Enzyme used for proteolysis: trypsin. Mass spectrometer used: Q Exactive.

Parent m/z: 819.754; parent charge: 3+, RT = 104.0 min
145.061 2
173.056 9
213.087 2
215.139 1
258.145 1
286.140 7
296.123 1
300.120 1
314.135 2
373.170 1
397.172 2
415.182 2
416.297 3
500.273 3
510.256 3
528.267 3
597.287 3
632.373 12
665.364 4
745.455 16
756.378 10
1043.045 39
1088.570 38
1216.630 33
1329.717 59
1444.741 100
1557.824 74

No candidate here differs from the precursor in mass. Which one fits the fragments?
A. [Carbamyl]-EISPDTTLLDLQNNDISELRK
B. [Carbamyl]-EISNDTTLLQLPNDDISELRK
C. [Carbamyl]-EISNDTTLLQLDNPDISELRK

[Carbamyl]-EISPDTTLLDLQNNDISELRK (A). Matched b and y ions per candidate: 13 for A, 7 for B and 7 for C.

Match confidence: good, 90%
Peaks accounted for:
mz,ion
145.061,a1
173.056,b1
213.087,internal PD
215.139,internal TL
258.145,a2
286.140,b2
296.123,internal PDT-H2O
300.120,internal SPD
314.135,internal PDT
373.170,b3
415.182,internal PDTT
416.297,y3
528.267,internal PDTTL
632.373,y5
665.364,y11++
745.455,y6
1043.045,y18++
1088.570,y9
1216.630,y10
1329.717,y11
1444.741,y12
1557.824,y13